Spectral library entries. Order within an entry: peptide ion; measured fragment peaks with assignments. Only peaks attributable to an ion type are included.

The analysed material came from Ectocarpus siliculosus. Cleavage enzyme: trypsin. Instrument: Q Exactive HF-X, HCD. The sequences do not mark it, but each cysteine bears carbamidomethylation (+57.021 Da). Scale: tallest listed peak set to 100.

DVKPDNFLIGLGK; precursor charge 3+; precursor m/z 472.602
120.081 100.0 "immonium F"; 129.103 35.3 "y1-H2O"; 130.087 5.1 "y1-NH3";
147.113 12.1 "y1"; 186.124 11.5 "y2-H2O"; 187.108 31.6 "a2";
204.135 47.2 "y2"; 215.103 4.6 "b2"; 244.167 4.7 "y5++";
317.219 13.7 "y3"; 327.130 7.2 "int(PDN)"; 374.240 62.2 "y4";
455.226 6.9 "int(KPDN)"; 487.325 70.5 "y5"; 555.278 5.1 "b5";
600.409 19.9 "y6"; 652.294 8.9 "b6-NH3"; 669.321 27.4 "b6";
799.363 6.5 "b7-NH3"; 816.390 18.0 "b7"
How sure: 0.99